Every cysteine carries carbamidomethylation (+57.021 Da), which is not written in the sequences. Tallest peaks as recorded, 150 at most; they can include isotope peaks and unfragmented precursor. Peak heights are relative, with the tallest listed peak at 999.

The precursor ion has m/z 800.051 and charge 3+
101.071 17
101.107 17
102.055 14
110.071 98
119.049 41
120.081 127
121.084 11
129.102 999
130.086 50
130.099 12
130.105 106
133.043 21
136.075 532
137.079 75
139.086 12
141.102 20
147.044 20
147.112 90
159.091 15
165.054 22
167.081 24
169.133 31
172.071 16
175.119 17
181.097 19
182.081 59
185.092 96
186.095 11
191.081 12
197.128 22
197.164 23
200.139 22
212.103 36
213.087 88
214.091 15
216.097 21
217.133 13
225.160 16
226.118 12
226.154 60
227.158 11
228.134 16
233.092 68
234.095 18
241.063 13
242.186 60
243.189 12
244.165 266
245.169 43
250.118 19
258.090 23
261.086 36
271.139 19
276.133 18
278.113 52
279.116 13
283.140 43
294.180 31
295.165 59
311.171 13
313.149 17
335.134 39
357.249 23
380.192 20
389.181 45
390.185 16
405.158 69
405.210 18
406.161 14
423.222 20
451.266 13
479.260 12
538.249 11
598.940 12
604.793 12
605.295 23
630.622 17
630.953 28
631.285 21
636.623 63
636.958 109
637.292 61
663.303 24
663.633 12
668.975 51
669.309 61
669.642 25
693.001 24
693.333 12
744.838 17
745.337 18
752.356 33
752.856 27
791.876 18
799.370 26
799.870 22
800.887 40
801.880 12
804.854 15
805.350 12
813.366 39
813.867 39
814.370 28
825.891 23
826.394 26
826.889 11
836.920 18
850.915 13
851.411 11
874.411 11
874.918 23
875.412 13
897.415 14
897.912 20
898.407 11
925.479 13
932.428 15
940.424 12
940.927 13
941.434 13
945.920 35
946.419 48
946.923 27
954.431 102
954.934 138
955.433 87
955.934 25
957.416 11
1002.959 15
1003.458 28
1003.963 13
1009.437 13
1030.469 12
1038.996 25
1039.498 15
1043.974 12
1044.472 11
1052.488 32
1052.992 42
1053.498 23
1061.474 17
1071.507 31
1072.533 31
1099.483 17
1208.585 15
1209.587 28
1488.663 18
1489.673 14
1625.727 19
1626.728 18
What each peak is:
- imm H, 110.071
- imm F, 120.081
- imm F iso1, 121.084
- a1+, 133.043
- imm Y, 136.075
- imm Y iso1, 137.079
- y1+, 182.081
- b2+, 258.090
- internal PAN, 283.140
- y2+, 295.165
- internal NPV, 311.171
- internal PANP, 380.192
- b3+, 405.158
- b3+ iso1, 406.161
- internal PANPV, 479.260
- b13++, 744.838
- b6+, 745.337
- b14-NH3++, 804.854
- b14-NH3++ iso1, 805.350
- b14++, 813.366
- b14++ iso1, 813.867
- b14++ iso2, 814.370
- b16++, 897.415
- b16++ iso1, 897.912
- b16++ iso2, 898.407
- b17-NH3++, 945.920
- b17-NH3++ iso1, 946.419
- b17-NH3++ iso2, 946.923
- b17++, 954.431
- b17++ iso1, 954.934
- b17++ iso2, 955.433
- b17++ iso3, 955.934
- b8+, 957.416
- b18++, 1002.959
- b18++ iso1, 1003.458
- b18++ iso2, 1003.963
- b19-NH3++, 1043.974
- b19-NH3++ iso1, 1044.472
- b19++, 1052.488
- b19++ iso1, 1052.992
- b19++ iso2, 1053.498
- b13+, 1488.663
- b13+ iso1, 1489.673
- b14+, 1625.727
- b14+ iso1, 1626.728
Hits: {"CPFPSRPDNGFVNHPANPVLY": "very likely, 95%"}
Mods: only the fixed ones
Chemical formula: C109H156N30O30S
Calculated monoisotopic mass: 2397.1324 Da
Explained intensity: 34%
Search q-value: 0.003
Peptide ends: one end was not made by the enzyme
Residues the ladder does not order: C1-P2, P4-R6, P7-D8, N9-N13, P15-A16

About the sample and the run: Proteolysis: trypsin. Data acquired on Q Exactive HF-X.